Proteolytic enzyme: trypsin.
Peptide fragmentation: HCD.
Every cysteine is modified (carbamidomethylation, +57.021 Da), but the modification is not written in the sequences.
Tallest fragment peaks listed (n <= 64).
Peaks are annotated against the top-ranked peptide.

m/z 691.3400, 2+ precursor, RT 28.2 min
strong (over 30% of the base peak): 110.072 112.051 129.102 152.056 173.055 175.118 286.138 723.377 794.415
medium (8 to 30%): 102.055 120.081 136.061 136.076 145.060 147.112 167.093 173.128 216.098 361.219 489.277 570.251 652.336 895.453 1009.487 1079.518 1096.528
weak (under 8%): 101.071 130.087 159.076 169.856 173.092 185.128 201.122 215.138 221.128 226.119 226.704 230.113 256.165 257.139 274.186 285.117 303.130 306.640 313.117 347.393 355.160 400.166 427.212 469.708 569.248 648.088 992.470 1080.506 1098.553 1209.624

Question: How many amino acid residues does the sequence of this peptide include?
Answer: It contains 12 residues.

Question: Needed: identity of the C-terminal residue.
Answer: R (arginine).

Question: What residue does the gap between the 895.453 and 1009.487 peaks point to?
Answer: Peak-to-peak difference 114.034; matches asparagine (N), residue mass 114.043.

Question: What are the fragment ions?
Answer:
m/z 175.118: y1
m/z 274.186: y2
m/z 361.219: y3
m/z 489.277: y4
m/z 652.336: y5
m/z 723.377: y6
m/z 794.415: y7
m/z 895.453: y8
m/z 1009.487: y9
m/z 1096.528: y10
m/z 1209.624: y11
m/z 173.055: b1
m/z 286.138: b2
m/z 992.470: y9-NH3
m/z 1079.518: y10-NH3
m/z 355.160: b3-H2O
m/z 570.251: b5-H2O
m/z 145.060: a1
m/z 173.092: internal TA
m/z 173.128: internal LS-CO
m/z 201.122: internal LS
m/z 216.098: internal NT
m/z 285.117: internal SNT-H2O
m/z 303.130: internal SNT
m/z 101.071: imm(Q)
m/z 102.055: imm(E)
m/z 136.076: imm(Y)

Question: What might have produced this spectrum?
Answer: [Carbamyl]-ELSNTAAYQSVR [confident]

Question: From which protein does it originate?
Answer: Sialate O-acetylesterase (SIAE, Q9HAT2), residues 142 to 153.

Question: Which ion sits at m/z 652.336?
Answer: What appears at m/z 652.336 is y5, namely the last 5 residues (YQSVR), charge 1+.

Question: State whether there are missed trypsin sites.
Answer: None present.

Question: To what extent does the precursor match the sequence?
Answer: Error +1.5 ppm vs. calculated m/z 691.3390.